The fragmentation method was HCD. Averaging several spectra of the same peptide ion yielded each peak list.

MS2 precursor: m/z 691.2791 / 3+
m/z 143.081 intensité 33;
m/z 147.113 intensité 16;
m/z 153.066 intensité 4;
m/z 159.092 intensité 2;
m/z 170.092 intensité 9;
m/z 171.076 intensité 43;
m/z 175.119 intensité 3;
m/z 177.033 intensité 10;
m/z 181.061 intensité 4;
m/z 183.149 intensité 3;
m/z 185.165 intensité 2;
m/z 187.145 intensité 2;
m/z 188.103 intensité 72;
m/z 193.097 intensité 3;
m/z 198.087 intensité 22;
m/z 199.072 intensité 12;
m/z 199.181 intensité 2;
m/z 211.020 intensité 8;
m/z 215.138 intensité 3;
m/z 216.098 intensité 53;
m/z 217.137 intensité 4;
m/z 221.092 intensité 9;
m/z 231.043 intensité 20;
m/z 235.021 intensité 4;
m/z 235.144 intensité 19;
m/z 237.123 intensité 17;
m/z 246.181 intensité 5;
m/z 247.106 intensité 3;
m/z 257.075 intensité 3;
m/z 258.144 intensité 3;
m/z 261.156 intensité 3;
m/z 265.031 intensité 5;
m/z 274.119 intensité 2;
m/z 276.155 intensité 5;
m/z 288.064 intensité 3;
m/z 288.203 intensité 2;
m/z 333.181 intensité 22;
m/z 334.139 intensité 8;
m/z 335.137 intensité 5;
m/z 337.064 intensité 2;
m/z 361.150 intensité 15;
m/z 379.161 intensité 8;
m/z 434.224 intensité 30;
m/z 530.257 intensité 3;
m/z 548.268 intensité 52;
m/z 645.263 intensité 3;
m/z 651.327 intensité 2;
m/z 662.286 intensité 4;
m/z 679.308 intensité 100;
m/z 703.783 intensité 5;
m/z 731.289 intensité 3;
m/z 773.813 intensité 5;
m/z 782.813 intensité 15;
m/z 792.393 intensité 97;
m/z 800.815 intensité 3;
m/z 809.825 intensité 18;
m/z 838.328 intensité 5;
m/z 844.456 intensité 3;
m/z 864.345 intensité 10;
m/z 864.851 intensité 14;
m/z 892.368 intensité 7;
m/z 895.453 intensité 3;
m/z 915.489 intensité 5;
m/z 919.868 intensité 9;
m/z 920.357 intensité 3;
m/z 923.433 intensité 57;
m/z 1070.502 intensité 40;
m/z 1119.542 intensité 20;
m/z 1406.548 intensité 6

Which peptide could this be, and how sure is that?
NTYGTGC(+305.07)FMLMNTGEK
Confidence: near certain

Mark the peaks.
[(147.113, "y1"), (276.155, "y2"), (434.224, "y4"), (548.268, "y5"), (679.308, "y6"), (792.393, "y7"), (923.433, "y8"), (1070.502, "y9"), (216.098, "b2"), (379.161, "b3"), (258.144, "y2-H2O"), (530.257, "y5-H2O"), (662.286, "y6-NH3"), (809.825, "y12-H2O++"), (838.328, "y13-H2O++"), (919.868, "y14-H2O++"), (920.357, "y14-NH3++"), (198.087, "b2-H2O"), (199.072, "b2-NH3"), (361.150, "b3-H2O"), (188.103, "a2"), (193.097, "int. YG-CO"), (221.092, "int. YG")]

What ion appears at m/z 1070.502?
Identity of m/z 1070.502: y9 - the last 9 residues (FMLMNTGEK), charge 1+.

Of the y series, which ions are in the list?
y1, y2, y4, y5, y6, y7, y8 and y9.

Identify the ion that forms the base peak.
The peak at m/z 679.308 belongs to y6, i.e. the last 6 residues (MNTGEK), charge 1+.